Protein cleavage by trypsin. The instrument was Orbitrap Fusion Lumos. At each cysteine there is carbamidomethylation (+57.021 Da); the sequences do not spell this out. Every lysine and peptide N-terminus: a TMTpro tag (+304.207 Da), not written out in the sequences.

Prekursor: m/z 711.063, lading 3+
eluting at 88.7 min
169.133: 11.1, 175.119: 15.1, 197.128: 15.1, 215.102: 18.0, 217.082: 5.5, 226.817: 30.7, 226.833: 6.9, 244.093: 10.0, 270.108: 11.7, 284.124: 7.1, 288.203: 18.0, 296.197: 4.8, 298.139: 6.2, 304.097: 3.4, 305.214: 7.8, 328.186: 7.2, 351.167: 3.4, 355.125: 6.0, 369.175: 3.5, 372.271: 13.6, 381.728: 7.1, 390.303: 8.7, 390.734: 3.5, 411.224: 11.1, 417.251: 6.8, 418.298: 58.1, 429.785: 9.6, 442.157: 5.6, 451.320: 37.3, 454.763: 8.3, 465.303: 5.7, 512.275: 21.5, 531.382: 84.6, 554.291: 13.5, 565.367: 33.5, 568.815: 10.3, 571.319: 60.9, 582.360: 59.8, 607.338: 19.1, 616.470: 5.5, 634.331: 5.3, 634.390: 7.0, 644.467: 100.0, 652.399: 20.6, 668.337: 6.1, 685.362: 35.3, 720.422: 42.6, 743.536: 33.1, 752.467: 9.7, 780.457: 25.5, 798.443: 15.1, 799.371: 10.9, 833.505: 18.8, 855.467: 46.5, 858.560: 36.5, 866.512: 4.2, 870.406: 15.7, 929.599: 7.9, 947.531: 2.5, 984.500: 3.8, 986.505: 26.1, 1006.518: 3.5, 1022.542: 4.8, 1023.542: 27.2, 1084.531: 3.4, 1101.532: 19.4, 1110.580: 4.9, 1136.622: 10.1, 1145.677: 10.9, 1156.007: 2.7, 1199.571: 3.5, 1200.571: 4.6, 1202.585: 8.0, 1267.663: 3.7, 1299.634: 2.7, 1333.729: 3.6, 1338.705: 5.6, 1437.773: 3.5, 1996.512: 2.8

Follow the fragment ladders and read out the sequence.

With a charge of 3+, the precursor at m/z 711.063 amounts to 2130.167 Da as a neutral molecule.

The y ions, taken from the C-terminus, build up from water plus a proton (19.018):
y1 175.119: +156.101 = R
y2 288.203: +113.084 = L/I
y? 571.319: +283.116 = a gap consistent with P + W
y? 685.362: +114.043 = N
y? 798.443: +113.081 = L/I
y? 855.467: +57.024 = G
y? 986.505: +131.038 = M
y? 1101.532: +115.027 = D
y? 1202.585: +101.053 = T
What remains between the final y ion and the whole peptide (MH+)? 928.59 = a gap of unknown composition

Starting from a proton (1.007), the b series reads from the N-terminus:
b1 418.298: +417.291 = L/I with the terminal +304.21
b2 531.382: +113.084 = L/I
b3 644.467: +113.085 = L/I
b4 743.536: +99.069 = V
b5 858.560: +115.024 = D
b6 929.599: +71.039 = A
b8 1145.677: +216.078 = a gap consistent with D + T, or E + S
b10 1333.729: +188.052 = a gap consistent with G + M

Partial sequence: LLLVDATDMGLN{283.116}LR. I and L are not distinguished.

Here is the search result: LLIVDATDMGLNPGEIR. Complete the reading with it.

PGE weighs 283.117, for the gap of 283.116.
The whole peptide comes to 2130.168 Da, against 2130.167 measured.

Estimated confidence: 99%
Peak identities:
b3+ 644.47
b2+ 531.38
y5+ 571.32
b1+ 418.30
y8+ 855.47
b5+ 858.56
y6+ 685.36
b4+ 743.54
y9+ 986.51
y10+ 1101.53
y2+ 288.20
internal VD 215.10
y1+ 175.12
y7+ 798.44
y5-NH3+ 554.29
b8+ 1145.68
a1+ 390.30
y11+ 1202.59
b6+ 929.60
tag ion 305.21
internal IVD 328.19
internal PGE 284.12
y6-NH3+ 668.34
internal TD 217.08
a3+ 616.47
b10+ 1333.73
internal DMG 304.10